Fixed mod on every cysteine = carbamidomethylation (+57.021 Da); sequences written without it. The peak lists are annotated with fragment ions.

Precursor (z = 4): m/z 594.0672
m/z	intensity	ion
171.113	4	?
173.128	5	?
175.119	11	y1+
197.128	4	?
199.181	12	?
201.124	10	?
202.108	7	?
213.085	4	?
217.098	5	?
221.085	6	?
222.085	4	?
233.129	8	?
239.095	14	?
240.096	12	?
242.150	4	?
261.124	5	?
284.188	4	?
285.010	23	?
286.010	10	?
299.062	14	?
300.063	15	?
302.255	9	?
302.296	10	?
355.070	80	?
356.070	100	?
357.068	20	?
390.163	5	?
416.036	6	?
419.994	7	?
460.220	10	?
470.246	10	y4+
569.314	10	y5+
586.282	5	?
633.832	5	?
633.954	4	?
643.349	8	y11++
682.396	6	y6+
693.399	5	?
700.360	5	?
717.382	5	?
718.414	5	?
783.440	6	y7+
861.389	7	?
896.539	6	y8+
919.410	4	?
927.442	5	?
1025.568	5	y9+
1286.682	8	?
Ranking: {"AAADILETFGVPYELTIVSAHR": 0.90}
Modified residues: none
Formula: C108H169N27O33
Calculated mass: 2372.2376 Da
Precursor mass error: +0.9 ppm
Intensity explained: 12%
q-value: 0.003
Protein: phosphoribosylaminoimidazole carboxylase (Esi_0117_0013, D7FI27)
Protein positions: 407-428
Taxon: Ectocarpus siliculosus
Precursor neutral mass: 2372.240 Da
Stretches of unproven order: A1-V11, P12-Y13, S19-H21

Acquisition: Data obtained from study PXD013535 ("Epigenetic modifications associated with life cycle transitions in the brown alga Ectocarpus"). The sample was prepared from Ectocarpus siliculosus. Recorded for this sample: strain: Ec32; material: histones from isolated nuclei; extract: acid-extracted histones, SDS-PAGE gel band, protease digest. The digestion used trypsin. Tandem mass spectra were obtained on Q Exactive HF-X by means of HCD fragmentation.